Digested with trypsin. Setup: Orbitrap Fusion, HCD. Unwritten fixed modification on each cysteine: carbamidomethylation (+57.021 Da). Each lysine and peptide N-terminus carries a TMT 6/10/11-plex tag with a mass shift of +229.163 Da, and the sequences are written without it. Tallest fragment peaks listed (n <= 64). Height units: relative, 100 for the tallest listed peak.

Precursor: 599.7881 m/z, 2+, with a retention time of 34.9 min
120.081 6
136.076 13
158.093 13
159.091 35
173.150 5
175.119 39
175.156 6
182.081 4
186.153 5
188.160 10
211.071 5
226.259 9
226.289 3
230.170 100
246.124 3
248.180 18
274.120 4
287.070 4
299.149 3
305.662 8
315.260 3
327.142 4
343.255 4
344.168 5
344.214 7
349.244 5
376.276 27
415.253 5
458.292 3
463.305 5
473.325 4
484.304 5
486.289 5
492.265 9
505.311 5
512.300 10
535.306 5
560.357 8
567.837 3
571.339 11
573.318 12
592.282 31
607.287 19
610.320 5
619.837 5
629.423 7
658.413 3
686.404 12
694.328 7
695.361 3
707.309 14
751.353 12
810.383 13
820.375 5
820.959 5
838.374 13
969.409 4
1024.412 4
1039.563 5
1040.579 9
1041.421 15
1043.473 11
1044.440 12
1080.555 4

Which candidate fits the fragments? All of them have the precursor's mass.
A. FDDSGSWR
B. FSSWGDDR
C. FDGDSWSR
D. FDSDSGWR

A, sequence FDDSGSWR. b and y ions that find a matching peak: 8 for A, 1 for B, 4 for C and 5 for D.

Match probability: 0.99
Fragment assignments: 120.081 imm. F | 158.093 y1-NH3 | 159.091 imm. W | 175.119 y1 | 230.170 whole tag | 344.168 y2-NH3 | 349.244 a1 | 492.265 b2 | 592.282 y5 | 607.287 b3 | 694.328 b4 | 707.309 y6 | 751.353 b5 | 810.383 a6 | 820.375 b6-H2O | 838.374 b6